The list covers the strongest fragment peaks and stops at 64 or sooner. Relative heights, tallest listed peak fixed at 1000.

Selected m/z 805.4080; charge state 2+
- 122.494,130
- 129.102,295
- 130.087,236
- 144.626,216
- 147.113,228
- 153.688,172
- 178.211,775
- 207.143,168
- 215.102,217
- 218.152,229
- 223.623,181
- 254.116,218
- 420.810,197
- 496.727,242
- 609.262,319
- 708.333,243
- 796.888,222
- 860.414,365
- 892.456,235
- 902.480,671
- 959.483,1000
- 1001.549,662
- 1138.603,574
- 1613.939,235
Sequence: DVEQHVAILEEEAK
Probability: 0.99
PTMs: none
Matched intensity: 51%
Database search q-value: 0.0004
From protein: Probable ATP-dependent RNA helicase DDX46 (LOC113507674, A0A7E5WZR3)
Fragment ions:
ion	m/z
y1 +K	147.113
y2 +A	218.152
y8	902.480
y9 +V	1001.549
y10 +H	1138.603
b2 +DV	215.102
b5 +EQH	609.262
b6 +V	708.333
b8 +AI	892.456
y1-H2O	129.102
y1-NH3	130.087
precursor-NH3^2+	796.888

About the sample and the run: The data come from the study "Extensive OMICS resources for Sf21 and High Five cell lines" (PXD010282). Organisms in this study: Spodoptera frugiperda and Trichoplusia ni. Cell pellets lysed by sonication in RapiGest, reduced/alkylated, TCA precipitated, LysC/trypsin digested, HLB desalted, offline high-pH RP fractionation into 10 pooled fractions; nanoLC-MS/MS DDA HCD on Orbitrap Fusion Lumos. The digesting enzyme was trypsin. Fragment m/z values are singly charged equivalents where a charge could be assigned, and as recorded otherwise.